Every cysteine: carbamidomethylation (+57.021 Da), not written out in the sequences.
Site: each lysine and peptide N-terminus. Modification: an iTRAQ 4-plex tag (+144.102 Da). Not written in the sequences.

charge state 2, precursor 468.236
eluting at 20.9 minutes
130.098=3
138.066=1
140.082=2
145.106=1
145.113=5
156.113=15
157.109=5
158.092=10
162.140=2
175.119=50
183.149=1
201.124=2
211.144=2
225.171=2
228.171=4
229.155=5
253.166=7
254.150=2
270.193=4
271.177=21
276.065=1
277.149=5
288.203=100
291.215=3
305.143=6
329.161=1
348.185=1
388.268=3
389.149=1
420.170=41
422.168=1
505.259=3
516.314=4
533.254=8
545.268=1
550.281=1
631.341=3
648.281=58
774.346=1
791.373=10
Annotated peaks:
| m/z | ion |
|---|---|
| 175.12 | y1 +R |
| 288.20 | y2 +I |
| 533.25 | b4 |
| 648.28 | b5 +D |
| 157.11 | y1-H2O |
| 158.09 | y1-NH3 |
| 270.19 | y2-H2O |
| 271.18 | y2-NH3 |
| 505.26 | a4 |
| 389.15 | internal-AMAD |
Match: DAMADIR
ID confidence: 80%
Measured neutral mass: 934.457 Da

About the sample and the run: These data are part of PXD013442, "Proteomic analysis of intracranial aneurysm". The sample is from Homo sapiens. Sample conditions: material: brain vessel tissue; groups in itraq mix: control and three intracranial aneurysm subgroups (pooled). Digestion: trypsin. The measurements used LTQ Orbitrap as the mass spectrometer and HCD for fragmentation.